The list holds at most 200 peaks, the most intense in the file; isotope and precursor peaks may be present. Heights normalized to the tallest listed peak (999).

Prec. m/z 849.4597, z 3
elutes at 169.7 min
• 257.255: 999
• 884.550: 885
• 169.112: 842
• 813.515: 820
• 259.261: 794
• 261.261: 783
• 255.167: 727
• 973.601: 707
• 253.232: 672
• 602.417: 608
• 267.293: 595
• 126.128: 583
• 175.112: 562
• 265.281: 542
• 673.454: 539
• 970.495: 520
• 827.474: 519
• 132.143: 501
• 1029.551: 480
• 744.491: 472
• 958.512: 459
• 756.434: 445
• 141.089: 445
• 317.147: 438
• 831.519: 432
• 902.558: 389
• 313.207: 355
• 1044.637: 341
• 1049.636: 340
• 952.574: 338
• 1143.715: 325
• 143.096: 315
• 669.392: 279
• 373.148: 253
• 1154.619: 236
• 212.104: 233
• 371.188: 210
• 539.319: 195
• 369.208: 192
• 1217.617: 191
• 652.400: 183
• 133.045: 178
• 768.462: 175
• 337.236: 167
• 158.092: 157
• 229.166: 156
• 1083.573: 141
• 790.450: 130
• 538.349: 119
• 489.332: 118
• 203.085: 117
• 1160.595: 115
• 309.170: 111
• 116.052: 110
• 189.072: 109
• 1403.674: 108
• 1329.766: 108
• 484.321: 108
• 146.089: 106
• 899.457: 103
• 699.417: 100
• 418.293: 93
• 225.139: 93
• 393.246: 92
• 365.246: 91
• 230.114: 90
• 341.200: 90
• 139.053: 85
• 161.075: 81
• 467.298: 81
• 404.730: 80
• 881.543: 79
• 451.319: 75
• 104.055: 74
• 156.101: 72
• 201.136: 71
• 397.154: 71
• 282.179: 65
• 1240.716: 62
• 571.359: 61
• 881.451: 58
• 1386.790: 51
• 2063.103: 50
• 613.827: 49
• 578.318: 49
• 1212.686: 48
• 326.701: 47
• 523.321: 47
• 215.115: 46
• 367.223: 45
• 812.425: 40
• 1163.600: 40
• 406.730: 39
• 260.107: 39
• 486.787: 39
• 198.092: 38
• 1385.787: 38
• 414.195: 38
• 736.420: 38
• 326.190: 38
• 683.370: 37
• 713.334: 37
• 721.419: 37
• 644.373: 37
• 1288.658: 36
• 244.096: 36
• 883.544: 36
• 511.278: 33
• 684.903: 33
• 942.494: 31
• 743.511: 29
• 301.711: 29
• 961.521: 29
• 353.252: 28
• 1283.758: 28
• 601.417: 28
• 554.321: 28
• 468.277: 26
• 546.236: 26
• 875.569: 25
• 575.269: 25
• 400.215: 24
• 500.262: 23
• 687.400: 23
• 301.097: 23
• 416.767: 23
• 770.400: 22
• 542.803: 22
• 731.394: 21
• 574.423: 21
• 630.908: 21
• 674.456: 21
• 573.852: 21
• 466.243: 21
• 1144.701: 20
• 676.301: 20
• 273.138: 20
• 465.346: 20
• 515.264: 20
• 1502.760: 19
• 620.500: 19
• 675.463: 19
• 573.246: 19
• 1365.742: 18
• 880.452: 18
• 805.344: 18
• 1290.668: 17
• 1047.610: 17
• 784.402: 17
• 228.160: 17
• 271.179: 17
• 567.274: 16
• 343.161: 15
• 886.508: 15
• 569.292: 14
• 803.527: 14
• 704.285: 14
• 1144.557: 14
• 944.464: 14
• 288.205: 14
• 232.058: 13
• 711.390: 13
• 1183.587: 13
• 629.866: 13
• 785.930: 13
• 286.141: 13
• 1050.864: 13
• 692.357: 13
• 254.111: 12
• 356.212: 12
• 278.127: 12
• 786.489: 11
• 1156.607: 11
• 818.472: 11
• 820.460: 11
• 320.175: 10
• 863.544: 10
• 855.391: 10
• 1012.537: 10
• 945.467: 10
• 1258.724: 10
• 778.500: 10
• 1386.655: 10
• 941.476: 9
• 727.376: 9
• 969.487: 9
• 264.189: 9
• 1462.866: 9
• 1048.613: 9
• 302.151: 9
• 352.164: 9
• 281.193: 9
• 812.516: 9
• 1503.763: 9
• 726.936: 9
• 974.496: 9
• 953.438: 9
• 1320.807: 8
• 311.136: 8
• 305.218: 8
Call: [+304.2071]-LALAASAAAVDAGMAMAGQSPVLR, secure
Modified residues: a TMTpro tag on the N-terminus; Molecular formula: C103[13C]7H189N29[15N]2O33S2; Theoretical neutral mass: 2545.3681 Da; Peptide ends: one end was not made by the enzyme
Fragment assignments:
884.550 → b7-H2O
813.515 → b6-H2O
973.601 → b8
602.417 → b3
126.128 → tag reporter
673.454 → b4
827.474 → y8
132.143 → tag reporter
1029.551 → y10
744.491 → b5
958.512 → y9
756.434 → y7
831.519 → b6
902.558 → b7
1044.637 → b9
1143.715 → b10
212.104 → internal AAS-H2O
1217.617 → y12
158.092 → y1-NH3
489.332 → b2
1160.595 → y11
1403.674 → y14
1329.766 → b12
484.321 → y4
699.417 → y6
418.293 → b1
230.114 → internal AAS
341.200 → y6-H2O++
467.298 → y4-NH3
104.055 → Imm-M
1240.716 → b11-H2O
571.359 → y5
1386.790 → b13
260.107 → internal AGM
1288.658 → y13
554.321 → y5-NH3
574.423 → a3
674.456 → b4 iso1
1502.760 → y15
271.179 → y2-NH3
343.161 → internal VDAG
803.527 → a6
288.205 → y2
286.141 → internal AVD
1012.537 → y10-NH3
1258.724 → b11
1386.655 → y14-NH3
941.476 → y9-NH3
1503.763 → y15 iso1

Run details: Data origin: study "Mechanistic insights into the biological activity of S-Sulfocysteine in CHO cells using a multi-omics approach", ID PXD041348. Biological source: Cricetulus griseus. Cell pellets lysed in RIPA, reduced/alkylated, on-bead trypsin digestion (KingFisher), TMTpro 16plex labeling, mixed, high-pH reversed-phase fractionation; nanoLC on Aurora C18 column with timsTOF Pro in DDA-PASEF positive mode. Recorded for this sample: run type: fraction series; strain: CHO-K1 GS; material: cells; extract: tryptic peptides, high pH reversed-phase fraction; fraction: fraction 4. Cleaved with trypsin. Acquisition instrument: timsTOF Pro.